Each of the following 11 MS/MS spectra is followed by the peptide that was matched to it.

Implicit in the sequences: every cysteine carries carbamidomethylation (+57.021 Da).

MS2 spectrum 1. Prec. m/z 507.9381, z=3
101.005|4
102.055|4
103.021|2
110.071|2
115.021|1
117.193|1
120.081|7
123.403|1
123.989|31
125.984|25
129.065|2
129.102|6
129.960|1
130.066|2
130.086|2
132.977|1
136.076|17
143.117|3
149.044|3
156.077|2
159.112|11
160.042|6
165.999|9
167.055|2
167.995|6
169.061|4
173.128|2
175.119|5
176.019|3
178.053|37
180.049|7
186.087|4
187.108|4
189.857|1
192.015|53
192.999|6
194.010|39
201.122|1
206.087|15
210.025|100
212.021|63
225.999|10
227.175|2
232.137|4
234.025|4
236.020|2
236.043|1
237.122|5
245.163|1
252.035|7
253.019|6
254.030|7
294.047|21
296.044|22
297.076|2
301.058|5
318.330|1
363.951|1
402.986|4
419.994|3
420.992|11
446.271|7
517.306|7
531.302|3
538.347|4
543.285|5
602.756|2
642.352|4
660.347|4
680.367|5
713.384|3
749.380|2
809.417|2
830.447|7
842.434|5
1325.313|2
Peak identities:
mz,ion
175.119,y1 +R
446.271,y4 +GLT
517.306,y5 +A
680.367,y6 +Y
809.417,y7 +E
543.285,b5
642.352,b6 +V
713.384,b7 +A
842.434,b8 +E
102.055,Imm-E
136.076,Imm-Y
Leading candidate: SRDAIVAEYAGLTR
How sure: 90%
Mods: none
Share of listed intensity explained: 9%
Bond coverage: 7 of 13
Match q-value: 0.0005
Order taken from the database: S1-I5, G11-T13

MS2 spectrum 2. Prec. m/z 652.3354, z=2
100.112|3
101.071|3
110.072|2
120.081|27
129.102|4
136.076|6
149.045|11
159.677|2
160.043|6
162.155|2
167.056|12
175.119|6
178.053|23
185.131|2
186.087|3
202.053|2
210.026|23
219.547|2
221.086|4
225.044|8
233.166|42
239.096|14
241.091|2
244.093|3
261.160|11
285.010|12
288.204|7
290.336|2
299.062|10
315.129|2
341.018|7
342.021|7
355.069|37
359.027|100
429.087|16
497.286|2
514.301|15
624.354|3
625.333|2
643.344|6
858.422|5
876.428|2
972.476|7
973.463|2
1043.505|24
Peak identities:
mz,ion
175.119,y1 +R
288.204,y2 +I
514.301,y4 +PE
643.344,y5 +E
858.422,y7 +SQ
972.476,y8 +N
1043.505,y9 +A
261.160,b2 +FI
625.333,y5-H2O
233.166,a2
101.071,Imm-Q
120.081,Imm-F
Leading candidate: FIANSQEPEIR
How sure: 99%
Mods: none
Share of listed intensity explained: 32%
Bond coverage: 7 of 10
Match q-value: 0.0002
Organism: Homo sapiens
Order taken from the database: F1-I2, S5-Q6, P8-E9

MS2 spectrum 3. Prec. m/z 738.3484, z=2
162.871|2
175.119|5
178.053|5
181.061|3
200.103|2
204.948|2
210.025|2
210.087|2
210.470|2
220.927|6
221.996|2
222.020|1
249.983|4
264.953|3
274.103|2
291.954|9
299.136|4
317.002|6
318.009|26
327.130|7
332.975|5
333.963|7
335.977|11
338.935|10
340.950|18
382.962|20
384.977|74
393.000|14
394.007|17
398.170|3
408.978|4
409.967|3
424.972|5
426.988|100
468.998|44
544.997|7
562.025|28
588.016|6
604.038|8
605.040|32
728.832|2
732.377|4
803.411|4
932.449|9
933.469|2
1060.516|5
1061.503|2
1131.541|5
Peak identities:
mz,ion
175.119,y1 +R
732.377,y5
803.411,y6 +A
932.449,y7 +E
1060.516,y8 +Q
1131.541,y9 +A
274.103,b3 +ESG
327.130,b4-H2O
398.170,b5-H2O
Leading candidate: ESGAAQEAEWNKR
How sure: 90%
Mods: none
Share of listed intensity explained: 8%
Bond coverage: 7 of 12
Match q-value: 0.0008
Order taken from the database: E1-G3, E9-K12

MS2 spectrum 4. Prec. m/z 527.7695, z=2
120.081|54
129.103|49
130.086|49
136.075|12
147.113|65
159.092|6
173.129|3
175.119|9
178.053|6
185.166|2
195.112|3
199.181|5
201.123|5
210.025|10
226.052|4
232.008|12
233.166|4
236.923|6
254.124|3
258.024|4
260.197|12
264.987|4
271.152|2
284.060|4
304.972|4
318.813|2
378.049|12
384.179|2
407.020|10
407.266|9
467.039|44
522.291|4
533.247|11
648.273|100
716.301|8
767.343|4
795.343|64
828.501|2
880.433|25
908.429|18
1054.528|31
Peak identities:
mz,ion
147.113,y1 +K
260.197,y2 +L
407.266,y3 +F
522.291,y4 +D
271.152,b2 +NR
533.247,b4 +FD
648.273,b5 +D
795.343,b6 +F
908.429,b7 +L
129.103,y1-H2O
130.086,y1-NH3
254.124,b2-NH3
767.343,a6
880.433,a7
1054.528,prec
120.081,Imm-F
Leading candidate: NRFDDFLK
How sure: 99%
Mods: none
Share of listed intensity explained: 73%
Bond coverage: 5 of 7
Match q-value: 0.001
Order taken from the database: N1-R2, F3-D4

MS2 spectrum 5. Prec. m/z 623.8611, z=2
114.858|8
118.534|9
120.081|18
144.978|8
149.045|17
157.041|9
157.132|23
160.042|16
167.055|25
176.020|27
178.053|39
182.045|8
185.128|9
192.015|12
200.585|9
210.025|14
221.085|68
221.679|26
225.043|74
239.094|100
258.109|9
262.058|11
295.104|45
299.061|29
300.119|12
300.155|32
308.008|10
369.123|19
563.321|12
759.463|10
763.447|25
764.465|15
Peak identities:
mz,ion
563.321,y5
763.447,y7 +SL
185.128,b2 +LA
300.155,b3 +D
157.132,a2
120.081,Imm-F
Leading candidate: LADALSLAGLFR
How sure: 90%
Mods: none
Share of listed intensity explained: 16%
Bond coverage: 4 of 11
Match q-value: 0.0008
Order taken from the database: L1-A2, A4-L5, S6-L7, A8-R12

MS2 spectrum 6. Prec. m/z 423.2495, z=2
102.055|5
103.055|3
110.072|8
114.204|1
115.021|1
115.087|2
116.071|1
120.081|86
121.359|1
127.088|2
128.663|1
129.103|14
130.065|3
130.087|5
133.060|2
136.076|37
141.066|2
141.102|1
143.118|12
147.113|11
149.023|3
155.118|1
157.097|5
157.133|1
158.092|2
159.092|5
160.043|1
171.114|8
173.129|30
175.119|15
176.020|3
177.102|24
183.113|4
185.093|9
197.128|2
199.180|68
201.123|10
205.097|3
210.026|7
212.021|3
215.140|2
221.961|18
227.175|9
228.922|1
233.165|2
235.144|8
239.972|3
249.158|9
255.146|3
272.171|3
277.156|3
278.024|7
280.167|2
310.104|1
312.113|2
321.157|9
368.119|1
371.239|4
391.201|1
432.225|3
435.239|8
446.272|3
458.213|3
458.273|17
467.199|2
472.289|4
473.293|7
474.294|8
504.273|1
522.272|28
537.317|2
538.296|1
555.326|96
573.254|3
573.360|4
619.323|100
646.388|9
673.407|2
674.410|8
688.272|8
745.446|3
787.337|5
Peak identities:
mz,ion
175.119,y1 +R
435.239,y3 +IM[Oxidation]
522.272,y4 +S
619.323,y5 +P
227.175,b2 +LI
158.092,y1-NH3
371.239,y3-CH4SO
458.273,y4-CH4SO
555.326,y5-CH4SO
199.180,a2
Leading candidate: LIPSIM[Oxidation]R
How sure: 90%
Mods: oxidation on M6
Share of listed intensity explained: 42%
Bond coverage: 4 of 6
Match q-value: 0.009
Order taken from the database: I5-M6

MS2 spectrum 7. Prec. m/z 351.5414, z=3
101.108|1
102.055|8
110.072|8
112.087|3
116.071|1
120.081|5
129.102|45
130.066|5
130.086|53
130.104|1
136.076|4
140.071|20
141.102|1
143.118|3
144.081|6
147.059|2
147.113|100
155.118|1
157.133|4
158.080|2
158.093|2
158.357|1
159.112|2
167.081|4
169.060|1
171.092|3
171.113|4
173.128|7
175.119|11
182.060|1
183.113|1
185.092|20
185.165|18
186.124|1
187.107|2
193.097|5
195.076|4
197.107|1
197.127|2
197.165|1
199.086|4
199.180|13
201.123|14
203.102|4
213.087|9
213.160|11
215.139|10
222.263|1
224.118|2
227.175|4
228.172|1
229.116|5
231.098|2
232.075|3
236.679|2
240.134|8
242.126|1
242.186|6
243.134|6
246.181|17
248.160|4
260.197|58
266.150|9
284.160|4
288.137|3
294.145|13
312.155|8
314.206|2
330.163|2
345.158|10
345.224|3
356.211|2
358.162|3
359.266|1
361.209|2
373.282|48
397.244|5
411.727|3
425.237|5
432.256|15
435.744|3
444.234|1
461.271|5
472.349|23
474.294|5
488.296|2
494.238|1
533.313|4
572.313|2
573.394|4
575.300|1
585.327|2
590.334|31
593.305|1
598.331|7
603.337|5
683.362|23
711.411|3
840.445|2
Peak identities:
mz,ion
147.113,y1 +K
248.160,y2 +T
461.271,y4 +NV
598.331,y5 +H
711.411,y6 +L
356.211,y6^2
213.160,b2 +VI
129.102,y1-H2O
130.086,y1-NH3
116.071,y2-NH3^2
411.727,y7-H2O^2
185.165,a2
314.206,a3
494.238,int. ELHN
101.108,Imm-K
102.055,Imm-E
110.072,Imm-H
130.104,y1-H2O M+1
Leading candidate: VIELHNVTK
How sure: 98%
Mods: none
Share of listed intensity explained: 34%
Bond coverage: 6 of 8
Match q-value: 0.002
Order taken from the database: V1-I2, N6-V7

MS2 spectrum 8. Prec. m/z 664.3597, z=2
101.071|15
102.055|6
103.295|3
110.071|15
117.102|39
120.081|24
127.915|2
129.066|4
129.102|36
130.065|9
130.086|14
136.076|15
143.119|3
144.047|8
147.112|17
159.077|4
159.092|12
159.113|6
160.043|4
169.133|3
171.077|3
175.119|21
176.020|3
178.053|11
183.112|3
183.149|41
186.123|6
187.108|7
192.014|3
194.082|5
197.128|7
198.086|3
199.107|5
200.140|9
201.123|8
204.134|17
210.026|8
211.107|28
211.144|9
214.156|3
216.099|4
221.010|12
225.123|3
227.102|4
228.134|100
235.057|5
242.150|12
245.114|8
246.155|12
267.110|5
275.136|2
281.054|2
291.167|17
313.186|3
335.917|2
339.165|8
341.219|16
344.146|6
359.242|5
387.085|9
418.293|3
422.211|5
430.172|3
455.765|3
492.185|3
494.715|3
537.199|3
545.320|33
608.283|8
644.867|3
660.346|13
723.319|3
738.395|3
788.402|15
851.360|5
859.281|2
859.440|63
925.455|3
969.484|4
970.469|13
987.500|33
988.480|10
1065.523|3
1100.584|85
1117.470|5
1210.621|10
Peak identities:
mz,ion
175.119,y1 +R
246.155,y2 +A
359.242,y3 +L
545.320,y4 +W
660.346,y5 +D
788.402,y6 +Q
859.440,y7 +A
987.500,y8 +Q
1100.584,y9 +L
228.134,b2 +VQ
341.219,b3 +L
969.484,b8
970.469,y8-NH3
211.107,b2-NH3
200.140,a2
214.156,int. QL-CO
242.150,int. QL
313.186,int. LQA
430.172,int. QDW
101.071,Imm-Q
159.092,Imm-W
Leading candidate: VQLQAQDWLAR
How sure: 99%
Mods: none
Share of listed intensity explained: 49%
Bond coverage: 9 of 10
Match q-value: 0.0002
Order taken from the database: V1-Q2

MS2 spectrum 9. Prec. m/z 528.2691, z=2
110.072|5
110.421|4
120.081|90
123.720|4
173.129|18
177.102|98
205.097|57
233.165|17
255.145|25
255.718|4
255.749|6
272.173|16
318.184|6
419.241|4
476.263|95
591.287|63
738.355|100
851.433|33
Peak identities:
mz,ion
272.173,y2 +PR
419.241,y3 +F
476.263,y4 +G
591.287,y5 +D
738.355,y6 +F
851.433,y7 +L
205.097,b2 +GF
318.184,b3 +L
255.145,y2-NH3
177.102,a2
120.081,Imm-F
Leading candidate: GFLFDGFPR
How sure: 99%
Mods: none
Share of listed intensity explained: 91%
Bond coverage: 6 of 8
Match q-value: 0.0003
Order taken from the database: G1-F2, P8-R9

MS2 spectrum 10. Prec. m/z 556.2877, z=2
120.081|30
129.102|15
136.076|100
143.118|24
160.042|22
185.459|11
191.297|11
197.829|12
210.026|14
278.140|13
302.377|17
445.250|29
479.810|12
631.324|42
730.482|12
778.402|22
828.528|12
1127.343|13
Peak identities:
mz,ion
445.250,y5
631.324,y6 +W
778.402,y7 +F
143.118,a2
120.081,Imm-F
136.076,Imm-Y
Leading candidate: GLYFWGGVGR
How sure: 90%
Mods: none
Share of listed intensity explained: 60%
Bond coverage: 3 of 9
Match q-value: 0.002
Order taken from the database: G1-Y3, G6-R10

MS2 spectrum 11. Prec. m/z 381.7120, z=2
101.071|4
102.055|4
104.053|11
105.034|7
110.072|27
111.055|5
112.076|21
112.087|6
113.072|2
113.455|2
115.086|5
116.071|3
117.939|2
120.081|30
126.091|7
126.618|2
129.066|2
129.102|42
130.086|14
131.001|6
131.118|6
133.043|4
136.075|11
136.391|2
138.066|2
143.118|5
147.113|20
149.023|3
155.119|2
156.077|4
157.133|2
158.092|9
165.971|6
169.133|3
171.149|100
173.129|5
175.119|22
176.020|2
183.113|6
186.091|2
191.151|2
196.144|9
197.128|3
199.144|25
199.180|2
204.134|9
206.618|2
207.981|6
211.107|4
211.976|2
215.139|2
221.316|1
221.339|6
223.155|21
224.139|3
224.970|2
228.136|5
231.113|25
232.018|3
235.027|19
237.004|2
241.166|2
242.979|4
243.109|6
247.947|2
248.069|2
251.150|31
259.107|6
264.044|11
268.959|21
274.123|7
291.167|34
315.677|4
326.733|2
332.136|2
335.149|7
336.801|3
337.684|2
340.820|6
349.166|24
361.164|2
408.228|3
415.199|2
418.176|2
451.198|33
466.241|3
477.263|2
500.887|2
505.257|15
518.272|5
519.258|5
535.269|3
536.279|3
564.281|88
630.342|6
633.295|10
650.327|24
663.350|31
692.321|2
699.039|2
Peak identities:
mz,ion
147.113,y1 +K
204.134,y2 +G
291.167,y3 +S
451.198,y4 +C
564.281,y5 +L
663.350,y6 +V
199.144,b2 +VV
129.102,y1-H2O
130.086,y1-NH3
171.149,a2
418.176,int. LCSG
133.043,Imm-C(cam)
Leading candidate: VVLCSGK
How sure: 99%
Mods: only the fixed ones
Share of listed intensity explained: 41%
Bond coverage: 6 of 6
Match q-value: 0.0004
Order taken from the database: none

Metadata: Proteolysis was carried out with trypsin. Spectra from Orbitrap Fusion. The peak lists were processed by MaxQuant, which moves fragments of known charge to their 1+ m/z.